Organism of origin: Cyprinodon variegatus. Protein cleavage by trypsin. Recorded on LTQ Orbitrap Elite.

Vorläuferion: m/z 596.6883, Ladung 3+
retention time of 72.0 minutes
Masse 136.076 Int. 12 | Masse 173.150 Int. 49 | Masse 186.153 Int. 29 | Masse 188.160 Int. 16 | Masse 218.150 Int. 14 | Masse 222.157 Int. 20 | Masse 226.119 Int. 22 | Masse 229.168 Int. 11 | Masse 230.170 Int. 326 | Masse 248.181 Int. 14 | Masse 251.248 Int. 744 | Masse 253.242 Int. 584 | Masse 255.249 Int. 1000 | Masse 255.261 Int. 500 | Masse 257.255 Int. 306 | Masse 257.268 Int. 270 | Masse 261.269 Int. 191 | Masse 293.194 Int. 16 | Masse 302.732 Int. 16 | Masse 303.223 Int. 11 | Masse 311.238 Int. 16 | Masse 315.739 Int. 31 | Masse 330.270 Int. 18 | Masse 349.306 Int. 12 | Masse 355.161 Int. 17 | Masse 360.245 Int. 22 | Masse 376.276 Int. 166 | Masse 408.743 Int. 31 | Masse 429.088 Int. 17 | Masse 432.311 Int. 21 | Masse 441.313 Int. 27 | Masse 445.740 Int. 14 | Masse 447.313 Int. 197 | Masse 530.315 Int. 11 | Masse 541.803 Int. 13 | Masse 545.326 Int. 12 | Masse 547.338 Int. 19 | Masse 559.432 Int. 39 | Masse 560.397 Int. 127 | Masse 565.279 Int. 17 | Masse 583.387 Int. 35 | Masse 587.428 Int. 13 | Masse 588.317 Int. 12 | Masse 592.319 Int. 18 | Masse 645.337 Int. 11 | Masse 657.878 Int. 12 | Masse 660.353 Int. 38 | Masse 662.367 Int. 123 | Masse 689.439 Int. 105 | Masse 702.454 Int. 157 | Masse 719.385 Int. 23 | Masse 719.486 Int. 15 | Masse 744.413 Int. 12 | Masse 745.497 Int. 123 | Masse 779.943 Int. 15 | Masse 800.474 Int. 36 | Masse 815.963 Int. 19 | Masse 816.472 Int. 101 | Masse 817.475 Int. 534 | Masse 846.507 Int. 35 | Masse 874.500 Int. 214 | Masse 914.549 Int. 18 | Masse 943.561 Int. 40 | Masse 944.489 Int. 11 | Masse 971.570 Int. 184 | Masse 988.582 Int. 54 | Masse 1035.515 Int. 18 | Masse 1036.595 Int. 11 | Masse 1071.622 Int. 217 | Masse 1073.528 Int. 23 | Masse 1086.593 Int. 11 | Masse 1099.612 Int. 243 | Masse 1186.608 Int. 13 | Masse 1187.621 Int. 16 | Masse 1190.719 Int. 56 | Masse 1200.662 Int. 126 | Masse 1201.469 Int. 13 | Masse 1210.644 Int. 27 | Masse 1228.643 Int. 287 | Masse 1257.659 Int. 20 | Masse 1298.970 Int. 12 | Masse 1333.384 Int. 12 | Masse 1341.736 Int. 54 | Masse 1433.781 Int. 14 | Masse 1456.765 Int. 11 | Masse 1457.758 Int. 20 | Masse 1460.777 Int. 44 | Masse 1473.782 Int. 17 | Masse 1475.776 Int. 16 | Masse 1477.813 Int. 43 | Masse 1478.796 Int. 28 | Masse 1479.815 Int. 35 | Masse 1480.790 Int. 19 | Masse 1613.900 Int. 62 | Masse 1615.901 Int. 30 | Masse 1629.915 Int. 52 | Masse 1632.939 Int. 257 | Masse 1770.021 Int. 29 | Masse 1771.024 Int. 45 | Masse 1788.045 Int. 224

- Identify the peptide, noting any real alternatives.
  [+229.1629]-K[+229.1629]DDGPQELAK[+229.1629], 0.99

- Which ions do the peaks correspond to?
  817.475 (b3), 230.170 (intact tag), 1228.643 (b7), 1099.612 (b6), 1788.045 (precursor), 1071.622 (a6), 874.500 (b4), 447.313 (y2), 376.276 (y1), 702.454 (b2), 560.397 (y3), 1200.662 (a7), 662.367 (b8-H2O 2+), 689.439 (y4), 1341.736 (b8), 559.432 (a1), 800.474 (y5-NH3), 846.507 (a4), 1210.644 (b7-H2O), 592.319 (y9-H2O 2+), 914.549 (y6), 355.161 (int(PQE)), 541.803 (b6-NH3 2+), 587.428 (b1), 1086.593 (y8)

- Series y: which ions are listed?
  y1, y2, y3, y4, y6 and y8.